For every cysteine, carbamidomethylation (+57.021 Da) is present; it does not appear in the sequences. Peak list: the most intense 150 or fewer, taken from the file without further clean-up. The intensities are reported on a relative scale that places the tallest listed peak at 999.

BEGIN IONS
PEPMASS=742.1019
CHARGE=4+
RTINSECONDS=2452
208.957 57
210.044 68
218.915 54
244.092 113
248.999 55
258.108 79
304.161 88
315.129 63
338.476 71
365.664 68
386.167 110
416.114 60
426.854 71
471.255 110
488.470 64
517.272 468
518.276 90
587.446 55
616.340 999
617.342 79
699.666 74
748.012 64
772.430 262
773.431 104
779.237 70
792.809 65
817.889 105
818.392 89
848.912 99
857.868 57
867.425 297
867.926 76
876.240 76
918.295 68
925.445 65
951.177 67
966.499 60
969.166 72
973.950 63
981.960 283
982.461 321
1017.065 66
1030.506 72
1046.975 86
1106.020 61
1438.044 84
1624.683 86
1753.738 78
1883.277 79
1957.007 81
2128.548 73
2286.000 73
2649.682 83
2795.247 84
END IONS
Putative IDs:
1. AADQIAGQTFNDVGRFDEEEGVVNVER: good
Share of listed intensity explained: 61%
Bond coverage: 11 of 26
Taxon: Glycine max
Neutral mass: 2964.378 Da
Order not fixed by the main ion series: A1-D3, I5-Q8, T9-F10, N11-D12, G14-E18, G21-V22, N24-V25, E26-R27
Marked peaks: 244.092 = internal DQ | 258.108 = b3+ | 304.161 = y2+ | 315.129 = internal ADQ | 386.167 = b4+ | 517.272 = y4+ | 518.276 = y4+ iso1 | 616.340 = y5+ | 617.342 = y5+ iso1 | 772.430 = y7+ | 773.431 = y7+ iso1 | 817.889 = y14++ | 818.392 = y14++ iso1 | 867.425 = y15++ | 867.926 = y15++ iso1 | 981.960 = y17++ | 982.461 = y17++ iso1 | 1030.506 = y9+ | 1046.975 = y18-NH3++ | 1106.020 = y19++

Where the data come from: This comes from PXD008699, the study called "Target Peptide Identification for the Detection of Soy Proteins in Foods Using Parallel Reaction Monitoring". Taxon: Glycine max. Enzyme used for proteolysis: trypsin. MS2 spectra: HCD, acquired on Q Exactive.